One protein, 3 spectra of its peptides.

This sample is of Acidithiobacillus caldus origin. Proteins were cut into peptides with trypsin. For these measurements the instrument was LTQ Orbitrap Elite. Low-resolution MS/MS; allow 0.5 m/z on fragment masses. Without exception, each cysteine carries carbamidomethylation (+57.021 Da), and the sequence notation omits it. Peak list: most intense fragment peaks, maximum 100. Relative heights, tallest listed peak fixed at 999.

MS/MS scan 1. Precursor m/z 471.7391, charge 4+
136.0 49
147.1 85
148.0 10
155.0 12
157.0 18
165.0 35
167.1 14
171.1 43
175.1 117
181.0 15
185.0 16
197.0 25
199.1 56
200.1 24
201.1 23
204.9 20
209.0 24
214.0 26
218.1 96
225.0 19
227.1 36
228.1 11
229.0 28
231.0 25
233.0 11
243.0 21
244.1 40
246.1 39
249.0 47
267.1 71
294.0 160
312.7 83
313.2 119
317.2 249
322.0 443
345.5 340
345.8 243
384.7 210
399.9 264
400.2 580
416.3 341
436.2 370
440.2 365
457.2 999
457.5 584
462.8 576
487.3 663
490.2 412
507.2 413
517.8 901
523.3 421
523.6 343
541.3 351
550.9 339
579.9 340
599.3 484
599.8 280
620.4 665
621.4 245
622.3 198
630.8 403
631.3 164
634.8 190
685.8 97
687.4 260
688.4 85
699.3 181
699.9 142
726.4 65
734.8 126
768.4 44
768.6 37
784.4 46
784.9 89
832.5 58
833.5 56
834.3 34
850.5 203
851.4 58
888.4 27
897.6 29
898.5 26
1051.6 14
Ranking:
1) QRETTAYHESGHAVVAK - 0.99
Fragment matches: imm(Y) (136.0), y1 (147.1), y2 (218.1), b2-H2O (267.1), y6++ (312.7), y3 (317.2), y10+++ (345.8), y8++ (384.7), y11+++ (400.2), y4 (416.3), y13+++ (457.5), y5 (487.3), y10++ (517.8), b14+++ (523.3), y11++ (599.3), b11++ (630.8), y12++ (634.8), y13++ (685.8), b6 (687.4), b6 isotope (688.4), b12++ (699.3), b13++ (734.8), y8 (768.4), b14++ (784.4), b7-H2O (832.5), b7 (850.5), b7 isotope (851.4), y9 (897.6)

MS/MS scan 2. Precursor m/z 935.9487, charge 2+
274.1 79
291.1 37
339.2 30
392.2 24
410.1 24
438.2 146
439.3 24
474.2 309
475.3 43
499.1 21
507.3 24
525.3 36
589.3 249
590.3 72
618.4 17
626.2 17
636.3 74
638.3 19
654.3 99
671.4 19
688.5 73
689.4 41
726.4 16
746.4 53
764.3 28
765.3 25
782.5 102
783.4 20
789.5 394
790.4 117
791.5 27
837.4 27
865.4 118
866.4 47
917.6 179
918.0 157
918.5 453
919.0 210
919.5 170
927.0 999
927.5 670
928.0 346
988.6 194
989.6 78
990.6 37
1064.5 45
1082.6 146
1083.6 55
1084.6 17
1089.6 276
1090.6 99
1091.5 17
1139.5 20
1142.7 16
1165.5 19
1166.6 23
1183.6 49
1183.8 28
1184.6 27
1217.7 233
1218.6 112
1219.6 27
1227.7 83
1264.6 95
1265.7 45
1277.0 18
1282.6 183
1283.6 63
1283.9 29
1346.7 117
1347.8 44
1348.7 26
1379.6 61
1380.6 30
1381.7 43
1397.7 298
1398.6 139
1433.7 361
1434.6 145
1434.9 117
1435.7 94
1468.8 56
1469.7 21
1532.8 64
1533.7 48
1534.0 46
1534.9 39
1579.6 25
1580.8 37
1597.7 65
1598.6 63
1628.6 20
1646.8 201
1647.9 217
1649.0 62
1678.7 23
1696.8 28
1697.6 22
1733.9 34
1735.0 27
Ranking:
1) HSNVSEQTAQTVDAEVR - 0.99
Fragment matches: y2 (274.1), b3 (339.2), b4 (438.2), b4 isotope (439.3), y4 (474.2), y4 isotope (475.3), b5-H2O (507.3), b5 (525.3), y5 (589.3), y5 isotope (590.3), b6-H2O (636.3), b6 (654.3), y6-NH3 (671.4), y6 (688.5), y6 isotope (689.4), b7-H2O (764.3), b7 (782.5), b7 isotope (783.4), y7 (789.5), y7 isotope (790.4), b8-H2O (865.4), y8 (917.6), precursor-H2O++ (927.0), y9 (988.6), y9 isotope (989.6), b10-H2O (1064.5), b10 (1082.6), b10 isotope (1083.6), y10 (1089.6), y10 isotope (1090.6), b11-H2O (1165.5), b11-NH3 (1166.6), b11 (1183.6), y11 (1217.7), y11 isotope (1218.6), b12-H2O (1264.6), b12 (1282.6), b12 isotope (1283.6), y12 (1346.7), y12 isotope (1347.8), b13-H2O (1379.6), b13 (1397.7), b13 isotope (1398.6), y13 (1433.7), y13 isotope (1434.6), b14 (1468.8), b14 isotope (1469.7), y14 (1532.8), y14 isotope (1533.7), b15-NH3 (1580.8), b15 (1597.7), b15 isotope (1598.6), y15 (1646.8), y15 isotope (1647.9), b16-H2O (1678.7), b16 (1696.8), b16 isotope (1697.6), y16 (1733.9), y16 isotope (1735.0)

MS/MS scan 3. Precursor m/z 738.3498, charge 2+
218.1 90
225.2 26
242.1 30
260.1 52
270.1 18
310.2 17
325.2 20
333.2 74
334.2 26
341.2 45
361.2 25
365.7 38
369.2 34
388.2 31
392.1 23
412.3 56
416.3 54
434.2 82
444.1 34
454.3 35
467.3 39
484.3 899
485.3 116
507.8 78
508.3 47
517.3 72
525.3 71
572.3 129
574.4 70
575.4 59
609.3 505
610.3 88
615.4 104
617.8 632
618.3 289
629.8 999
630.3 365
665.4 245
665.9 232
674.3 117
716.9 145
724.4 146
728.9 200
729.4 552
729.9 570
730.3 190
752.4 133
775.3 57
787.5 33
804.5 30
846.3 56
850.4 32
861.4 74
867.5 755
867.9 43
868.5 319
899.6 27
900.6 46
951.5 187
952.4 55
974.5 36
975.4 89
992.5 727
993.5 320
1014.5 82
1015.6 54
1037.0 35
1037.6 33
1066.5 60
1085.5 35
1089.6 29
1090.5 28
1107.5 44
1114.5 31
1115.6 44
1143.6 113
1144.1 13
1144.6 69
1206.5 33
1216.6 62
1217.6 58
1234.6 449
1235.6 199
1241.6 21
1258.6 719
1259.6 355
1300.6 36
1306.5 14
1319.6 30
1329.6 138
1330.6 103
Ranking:
1) RLVDMHDFEDAK - 0.99
Fragment matches: y2 (218.1), a2 (242.1), y3 (333.2), a3 (341.2), b3 (369.2), b7++ (434.2), b4-NH3 (467.3), b4 (484.3), b4 isotope (485.3), b9++ (572.3), y5 (609.3), y5 isotope (610.3), b5 (615.4), b10++ (629.8), b11++ (665.4), y6 (724.4), precursor-H2O++ (729.4), b6 (752.4), b7-NH3 (850.4), y7 (861.4), b7 (867.5), y8-H2O (974.5), y8-NH3 (975.4), y8 (992.5), y8 isotope (993.5), b8 (1014.5), b8 isotope (1015.6), y9-H2O (1089.6), y9 (1107.5), a9 (1115.6), b9 (1143.6), y10 (1206.5), b10-NH3 (1241.6), b10 (1258.6), b10 isotope (1259.6), y11 (1319.6), b11 (1329.6), b11 isotope (1330.6)

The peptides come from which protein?
ATP-dependent zinc metalloprotease FtsH (ftsH, A0A1E7YRT0).

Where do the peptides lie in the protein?
RLVDMHDFEDAK (384-395), QRETTAYHESGHAVVAK (413-429), HSNVSEQTAQTVDAEVR (537-553).

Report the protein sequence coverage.
Together they cover 46 out of 639 residues (7%).